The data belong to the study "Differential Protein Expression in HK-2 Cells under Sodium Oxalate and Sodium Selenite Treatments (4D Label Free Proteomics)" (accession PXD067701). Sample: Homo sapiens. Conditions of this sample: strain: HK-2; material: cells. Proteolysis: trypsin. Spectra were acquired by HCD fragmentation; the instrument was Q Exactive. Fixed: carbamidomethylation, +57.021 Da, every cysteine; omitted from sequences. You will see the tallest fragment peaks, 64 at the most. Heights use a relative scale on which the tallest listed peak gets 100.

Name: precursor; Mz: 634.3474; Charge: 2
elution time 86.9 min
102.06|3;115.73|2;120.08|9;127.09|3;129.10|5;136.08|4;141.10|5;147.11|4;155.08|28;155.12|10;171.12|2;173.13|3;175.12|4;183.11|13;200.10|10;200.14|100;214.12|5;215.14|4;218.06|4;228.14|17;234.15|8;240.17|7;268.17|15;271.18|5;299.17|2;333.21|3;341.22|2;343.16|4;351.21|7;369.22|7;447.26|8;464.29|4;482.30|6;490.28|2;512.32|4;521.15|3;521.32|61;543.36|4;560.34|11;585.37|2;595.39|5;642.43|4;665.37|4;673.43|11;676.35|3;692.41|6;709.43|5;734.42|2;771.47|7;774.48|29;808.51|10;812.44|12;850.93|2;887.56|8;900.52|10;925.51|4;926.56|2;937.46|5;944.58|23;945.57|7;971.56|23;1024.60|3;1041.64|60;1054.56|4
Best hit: VNEIFYDLVR - low
Peak identities: {"y1": 175.12, "y5": 665.37, "y6": 812.44, "y7": 925.51, "y8": 1054.56, "b2": 214.12, "b3": 343.16, "imm. E": 102.06, "imm. F": 120.08, "imm. Y": 136.08}